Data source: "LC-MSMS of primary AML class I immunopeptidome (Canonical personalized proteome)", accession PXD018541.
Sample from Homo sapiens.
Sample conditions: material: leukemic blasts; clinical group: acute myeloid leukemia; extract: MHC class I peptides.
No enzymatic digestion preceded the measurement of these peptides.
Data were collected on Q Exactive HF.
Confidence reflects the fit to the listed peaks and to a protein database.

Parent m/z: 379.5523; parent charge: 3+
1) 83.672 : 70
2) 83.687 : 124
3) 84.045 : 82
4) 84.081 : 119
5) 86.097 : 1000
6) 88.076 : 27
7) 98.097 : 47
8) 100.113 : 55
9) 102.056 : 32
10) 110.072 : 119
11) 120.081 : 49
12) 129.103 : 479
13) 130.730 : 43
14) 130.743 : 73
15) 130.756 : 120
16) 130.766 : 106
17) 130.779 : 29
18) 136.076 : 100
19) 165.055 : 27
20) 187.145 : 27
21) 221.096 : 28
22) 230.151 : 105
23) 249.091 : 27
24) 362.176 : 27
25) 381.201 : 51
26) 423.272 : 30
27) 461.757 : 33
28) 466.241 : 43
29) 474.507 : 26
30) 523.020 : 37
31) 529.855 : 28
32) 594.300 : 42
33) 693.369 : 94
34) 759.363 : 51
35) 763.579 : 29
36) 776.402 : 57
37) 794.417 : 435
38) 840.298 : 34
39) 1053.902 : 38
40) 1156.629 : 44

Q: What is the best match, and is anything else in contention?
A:
1. ITKTVQQRY (99%)

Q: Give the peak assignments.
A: 84.045 (Q-NH3 immonium) | 84.081 (K-NH3 immonium) | 86.097 (L/I immonium) | 136.076 (Y immonium) | 187.145 (a2) | 230.151 (internal TK) | 461.757 (y7^2+) | 466.241 (y3) | 594.300 (y4) | 693.369 (y5) | 776.402 (y6-H2O) | 794.417 (y6)

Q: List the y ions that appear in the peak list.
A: y3, y4, y5, y6 and y7.